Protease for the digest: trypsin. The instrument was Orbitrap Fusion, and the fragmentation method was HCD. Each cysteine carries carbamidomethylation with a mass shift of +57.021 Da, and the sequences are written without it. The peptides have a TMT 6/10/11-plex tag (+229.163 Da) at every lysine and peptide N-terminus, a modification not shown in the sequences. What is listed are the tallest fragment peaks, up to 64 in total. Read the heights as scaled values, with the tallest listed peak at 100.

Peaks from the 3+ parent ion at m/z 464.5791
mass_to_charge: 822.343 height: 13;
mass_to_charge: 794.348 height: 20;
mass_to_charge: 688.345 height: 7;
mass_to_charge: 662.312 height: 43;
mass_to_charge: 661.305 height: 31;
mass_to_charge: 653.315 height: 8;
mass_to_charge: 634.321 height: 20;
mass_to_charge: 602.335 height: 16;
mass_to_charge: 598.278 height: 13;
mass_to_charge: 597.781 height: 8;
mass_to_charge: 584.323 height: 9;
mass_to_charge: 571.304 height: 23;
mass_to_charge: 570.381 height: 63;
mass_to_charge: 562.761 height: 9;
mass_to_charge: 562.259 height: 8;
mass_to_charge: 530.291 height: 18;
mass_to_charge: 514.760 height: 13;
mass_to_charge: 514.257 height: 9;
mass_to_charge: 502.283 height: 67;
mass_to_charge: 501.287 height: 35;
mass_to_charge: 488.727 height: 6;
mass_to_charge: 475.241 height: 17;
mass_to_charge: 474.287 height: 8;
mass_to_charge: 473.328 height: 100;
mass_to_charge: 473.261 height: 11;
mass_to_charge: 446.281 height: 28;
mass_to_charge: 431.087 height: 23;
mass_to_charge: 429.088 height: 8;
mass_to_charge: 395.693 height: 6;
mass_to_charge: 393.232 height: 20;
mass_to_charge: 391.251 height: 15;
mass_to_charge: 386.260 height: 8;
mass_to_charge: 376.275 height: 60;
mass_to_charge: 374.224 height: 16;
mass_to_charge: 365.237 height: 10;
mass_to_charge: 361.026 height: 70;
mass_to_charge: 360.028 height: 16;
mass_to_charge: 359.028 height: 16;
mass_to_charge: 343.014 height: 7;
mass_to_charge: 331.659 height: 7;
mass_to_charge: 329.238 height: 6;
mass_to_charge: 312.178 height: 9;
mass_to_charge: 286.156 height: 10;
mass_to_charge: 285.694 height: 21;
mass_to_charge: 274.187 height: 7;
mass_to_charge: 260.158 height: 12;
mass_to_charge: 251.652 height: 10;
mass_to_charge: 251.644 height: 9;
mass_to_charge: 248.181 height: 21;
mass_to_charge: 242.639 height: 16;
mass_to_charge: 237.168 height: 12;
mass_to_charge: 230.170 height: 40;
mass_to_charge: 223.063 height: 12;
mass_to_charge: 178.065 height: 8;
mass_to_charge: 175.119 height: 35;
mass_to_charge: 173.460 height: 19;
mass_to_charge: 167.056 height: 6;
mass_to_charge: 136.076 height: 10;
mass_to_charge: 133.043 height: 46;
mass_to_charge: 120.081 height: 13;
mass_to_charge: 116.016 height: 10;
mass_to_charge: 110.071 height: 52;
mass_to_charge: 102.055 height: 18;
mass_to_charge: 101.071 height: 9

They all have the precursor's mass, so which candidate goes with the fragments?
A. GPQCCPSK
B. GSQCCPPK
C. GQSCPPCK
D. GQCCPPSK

GSQCCPPK, choice B.

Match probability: 0.99
Matched peaks:
mz,ion
101.07,Imm-Q
133.04,Imm-C(cam)
230.17,cleaved tag
237.17,y2^2+
285.69,y3^2+
374.22,b2
376.28,y1
473.33,y2
474.29,a3
502.28,b3
570.38,y3
634.32,a4
662.31,b4
794.35,a5
822.34,b5
Looks chimeric with: VGDTEGEYHR (3+), giving y1 175.12, y2 312.18, b2 386.26, y3 475.24, b3 501.29, b4 602.34, y5 661.31